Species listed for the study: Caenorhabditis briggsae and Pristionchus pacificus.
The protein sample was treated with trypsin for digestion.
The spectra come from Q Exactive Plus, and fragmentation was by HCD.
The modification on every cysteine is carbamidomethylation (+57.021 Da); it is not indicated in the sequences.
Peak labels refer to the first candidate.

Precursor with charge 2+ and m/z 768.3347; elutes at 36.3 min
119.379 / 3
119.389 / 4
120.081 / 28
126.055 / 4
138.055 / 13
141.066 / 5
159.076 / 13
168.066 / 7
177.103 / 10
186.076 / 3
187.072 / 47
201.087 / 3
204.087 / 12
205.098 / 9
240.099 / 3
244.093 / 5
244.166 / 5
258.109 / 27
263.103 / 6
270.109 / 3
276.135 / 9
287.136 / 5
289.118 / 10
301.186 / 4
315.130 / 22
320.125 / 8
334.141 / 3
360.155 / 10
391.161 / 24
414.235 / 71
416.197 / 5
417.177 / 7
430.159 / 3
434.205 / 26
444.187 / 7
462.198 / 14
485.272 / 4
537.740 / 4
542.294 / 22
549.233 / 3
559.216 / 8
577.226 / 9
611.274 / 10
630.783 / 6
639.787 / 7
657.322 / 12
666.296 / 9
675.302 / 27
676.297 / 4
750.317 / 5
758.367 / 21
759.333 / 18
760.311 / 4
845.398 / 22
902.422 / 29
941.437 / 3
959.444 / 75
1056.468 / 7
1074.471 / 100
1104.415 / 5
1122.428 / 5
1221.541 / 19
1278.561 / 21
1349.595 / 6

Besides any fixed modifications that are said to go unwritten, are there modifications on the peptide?
Reportable modification: yes; oxidation on P14.

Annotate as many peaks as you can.
- 1074.471: y12
- 959.444: y11
- 414.235: y4
- 187.072: b2
- 902.422: y10
- 120.081: imm(F)
- 258.109: b3
- 675.302: y15^2
- 434.205: a5
- 391.161: internal AGFD
- 845.398: y9
- 315.130: b4
- 542.294: y6
- 1278.561: y14
- 758.367: y8
- 1221.541: y13
- 759.333: p-18^2
- 462.198: b5
- 159.076: a2
- 657.322: y7
- 611.274: y13^2
- 177.103: internal GF-28
- 666.296: y15-18^2
- 276.135: internal AGF
- 205.098: internal GF
- 577.226: b6
- 320.125: internal GFD
- 559.216: b6-18
- 639.787: y14^2
- 444.187: b5-18
- 1056.468: y12-18
- 1349.595: y15
- 263.103: internal FD
- 630.783: y14-18^2
- 244.166: y2
- 244.093: internal DGA
- 287.136: a4
- 1104.415: b13-18
- 1122.428: b13
- 537.740: y12^2
- 485.272: y5
- 301.186: y3
- 201.087: internal EA
- 240.099: b3-18
- 549.233: a6
- 941.437: y11-18

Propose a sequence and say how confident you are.
GEAGFDGGSTDGAP[Oxidation]GPK [fairly confident, 90%]

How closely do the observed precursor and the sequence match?
With a calculated m/z of 768.3341, the error comes to +0.8 ppm.

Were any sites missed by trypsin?
No missed cleavages.

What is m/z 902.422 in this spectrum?
That's y10 at m/z 902.422, in other words the last 10 residues (GSTDGAPGPK), charge 1+.

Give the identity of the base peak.
Ion: y12. m/z: 1074.471. Corresponds to the last 12 residues (DGGSTDGAPGPK), charge 1+.